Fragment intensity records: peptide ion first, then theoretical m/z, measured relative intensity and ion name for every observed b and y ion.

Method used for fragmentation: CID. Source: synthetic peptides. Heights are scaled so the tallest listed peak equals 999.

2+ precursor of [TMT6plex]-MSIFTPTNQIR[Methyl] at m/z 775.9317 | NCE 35
#1 302.219:30 = y2
#2 361.211:370 = b1
#3 422.238:20 = y7(2+)
#4 430.277:140 = y3
#5 448.243:589 = b2
#6 495.772:30 = y8(2+)
#7 544.320:120 = y4
#8 552.314:40 = y9(2+)
#9 561.327:609 = b3
#10 595.830:10 = y10(2+)
#11 645.368:50 = y5
#12 708.395:779 = b4
#13 742.421:789 = y6
#14 809.443:999 = b5
#15 843.468:490 = y7
#16 906.496:20 = b6
#17 990.537:979 = y8
#18 1007.543:100 = b7
#19 1103.621:300 = y9
#20 1121.586:90 = b8
#21 1190.653:669 = y10
#22 1249.645:170 = b9
#23 1362.729:220 = b10

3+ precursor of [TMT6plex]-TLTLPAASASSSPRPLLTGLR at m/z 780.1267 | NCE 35
#1 331.218:110 = b1
#2 345.224:20 = y3
#3 444.302:120 = b2
#4 446.272:20 = y4
#5 511.827:50 = y9(2+)
#6 545.350:310 = b3
#7 555.343:30 = y10(2+)
#8 559.356:20 = y5
#9 598.859:30 = y11(2+)
#10 642.375:30 = y12(2+)
#11 658.434:539 = b4
#12 677.894:40 = y13(2+)
#13 721.410:30 = y14(2+)
#14 755.486:40 = b5
#15 756.928:50 = y15(2+)
#16 769.493:180 = y7
#17 792.447:30 = y16(2+)
#18 826.524:130 = b6
#19 833.970:10 = b15(2+)
#20 840.973:999 = y17(2+)
#21 890.512:40 = b16(2+)
#22 897.561:360 = b7
#23 925.594:30 = y8
#24 947.054:60 = b17(2+)
#25 948.039:480 = y19(2+)
#26 984.593:40 = b8
#27 997.578:70 = b18(2+)
#28 1004.581:500 = y20(2+)
#29 1022.647:10 = y9
#30 1026.089:190 = b19(2+)
#31 1055.630:350 = b9
#32 1082.631:220 = b20(2+)
#33 1109.679:10 = y10
#34 1142.662:20 = b10
#35 1229.694:10 = b11
#36 1316.726:20 = b12

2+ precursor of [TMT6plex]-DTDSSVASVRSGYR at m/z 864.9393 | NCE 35
#1 345.197:70 = b1
#2 446.245:30 = b2
#3 482.236:40 = y4
#4 497.775:10 = y9(2+)
#5 561.272:470 = b3
#6 584.807:450 = y11(2+)
#7 624.325:30 = b10(2+)
#8 638.337:20 = y5
#9 642.321:30 = y12(2+)
#10 648.304:30 = b4
#11 667.841:10 = b11(2+)
#12 692.844:999 = y13(2+)
#13 696.352:20 = b12(2+)
#14 735.336:50 = b5
#15 737.405:40 = y6
#16 777.883:160 = b13(2+)
#17 824.437:90 = y7
#18 834.404:500 = b6
#19 895.474:20 = y8
#20 905.441:30 = b7
#21 992.473:30 = b8
#22 994.543:30 = y9
#23 1081.575:20 = y10
#24 1091.542:30 = b9
#25 1168.607:350 = y11
#26 1247.643:30 = b10
#27 1384.682:40 = y13
#28 1554.760:50 = b13

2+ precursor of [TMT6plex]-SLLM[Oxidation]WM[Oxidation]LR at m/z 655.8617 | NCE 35
#1 317.202:500 = b1
#2 430.286:500 = b2
#3 543.370:999 = b3
#4 690.406:500 = b4

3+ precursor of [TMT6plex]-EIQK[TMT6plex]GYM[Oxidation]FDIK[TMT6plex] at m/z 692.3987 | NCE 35
#1 489.360:714 = y2
#2 589.353:285 = b6(2+)
#3 662.870:143 = b7(2+)
#4 793.918:999 = b9(2+)
#5 858.992:143 = y10(2+)

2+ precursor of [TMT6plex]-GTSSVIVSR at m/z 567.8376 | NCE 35
#1 175.119:150 = y1
#2 262.151:50 = y2
#3 287.192:100 = b1
#4 361.219:50 = y3
#5 388.239:70 = b2
#6 474.303:60 = y4
#7 475.271:60 = b3
#8 562.303:70 = b4
#9 573.372:30 = y5
#10 660.404:120 = y6
#11 661.372:819 = b5
#12 747.436:170 = y7
#13 774.456:999 = b6
#14 848.484:140 = y8
#15 873.524:589 = b7
#16 960.556:370 = b8

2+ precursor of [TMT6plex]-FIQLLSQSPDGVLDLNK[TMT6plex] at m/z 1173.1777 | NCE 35
#1 376.276:220 = y1
#2 377.239:130 = b1
#3 490.319:220 = y2
#4 551.819:30 = y8(2+)
#5 600.345:60 = y9(2+)
#6 603.403:470 = y3
#7 618.381:360 = b3
#8 643.861:30 = y10(2+)
#9 718.430:200 = y4
#10 731.465:450 = b4
#11 751.407:30 = y12(2+)
#12 807.949:70 = y13(2+)
#13 831.514:210 = y5
#14 844.549:599 = b5
#15 864.491:60 = y14(2+)
#16 928.522:160 = y15(2+)
#17 930.582:160 = y6
#18 931.581:310 = b6
#19 985.062:110 = y16(2+)
#20 987.604:999 = y7
#21 1059.640:360 = b7
#22 1102.631:200 = y8
#23 1146.672:589 = b8
#24 1199.683:529 = y9
#25 1243.725:60 = b9
#26 1286.715:450 = y10
#27 1358.752:480 = b10
#28 1414.774:120 = y11
#29 1415.773:180 = b11
#30 1501.806:440 = y12
#31 1514.842:130 = b12
#32 1614.890:140 = y13
#33 1627.926:80 = b13
#34 1727.974:90 = y14
#35 1742.953:130 = b14
#36 1856.033:120 = y15
#37 1969.117:40 = y16
#38 1970.080:100 = b16

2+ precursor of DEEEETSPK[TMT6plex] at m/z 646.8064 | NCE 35
#1 245.077:20 = b2
#2 374.119:30 = b3
#3 376.276:70 = y1
#4 473.328:999 = y2
#5 503.162:60 = b4
#6 524.772:60 = y7(2+)
#7 560.361:300 = y3
#8 589.293:10 = y8(2+)
#9 632.205:140 = b5
#10 661.408:190 = y4
#11 733.252:200 = b6
#12 790.451:80 = y5
#13 820.284:380 = b7
#14 919.493:40 = y6